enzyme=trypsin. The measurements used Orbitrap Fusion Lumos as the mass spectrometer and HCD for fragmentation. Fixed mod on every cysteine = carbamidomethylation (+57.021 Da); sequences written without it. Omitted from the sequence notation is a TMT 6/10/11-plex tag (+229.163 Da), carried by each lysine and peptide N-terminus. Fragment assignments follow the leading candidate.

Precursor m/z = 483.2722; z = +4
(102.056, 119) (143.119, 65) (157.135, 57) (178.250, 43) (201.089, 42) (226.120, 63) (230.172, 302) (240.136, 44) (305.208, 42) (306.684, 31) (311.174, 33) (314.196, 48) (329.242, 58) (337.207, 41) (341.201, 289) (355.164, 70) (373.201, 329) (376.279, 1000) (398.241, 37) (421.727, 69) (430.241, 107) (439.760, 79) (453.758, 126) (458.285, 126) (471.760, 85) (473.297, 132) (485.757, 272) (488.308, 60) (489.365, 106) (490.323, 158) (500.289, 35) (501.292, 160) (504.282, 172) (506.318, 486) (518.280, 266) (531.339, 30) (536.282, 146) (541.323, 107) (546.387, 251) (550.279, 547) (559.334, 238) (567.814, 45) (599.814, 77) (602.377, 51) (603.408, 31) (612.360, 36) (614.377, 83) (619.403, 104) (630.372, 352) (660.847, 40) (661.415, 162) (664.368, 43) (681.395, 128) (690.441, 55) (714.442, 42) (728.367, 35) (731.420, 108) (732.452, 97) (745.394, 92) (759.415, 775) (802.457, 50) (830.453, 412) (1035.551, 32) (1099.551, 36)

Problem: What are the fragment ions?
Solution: 376.28 (y1 +K) | 489.37 (y2 +L) | 546.39 (y3 +G) | 661.42 (y4 +D) | 732.45 (y5 +A) | 630.37 (b3 +RPM[Oxidation]) | 745.39 (b4 +D) | 373.20 (b4^2) | 421.73 (b5^2 +P) | 485.76 (b6^2 +Q) | 1099.55 (b7 +E) | 550.28 (b7^2) | 599.81 (b8^2 +V) | 714.44 (y5-18) | 612.36 (b3-18) | 306.68 (b3-18^2) | 681.40 (b4-64) | 728.37 (b4-17) | 1035.55 (b7-64) | 602.38 (a3) | 355.16 (int PQE) | 102.06 (imm E) | 230.17 (whole tag)

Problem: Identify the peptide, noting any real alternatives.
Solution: RPM[Oxidation]DPQEVADGLK 99%

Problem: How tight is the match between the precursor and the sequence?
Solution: By calculation the m/z is 483.2672, which means an error of +10.4 ppm.

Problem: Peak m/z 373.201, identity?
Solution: mz=373.201; ion=b4^2; description=the first 4 residues (RPMD), charge 2+

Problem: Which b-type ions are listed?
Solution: b3, b4, b5, b6, b7 and b8.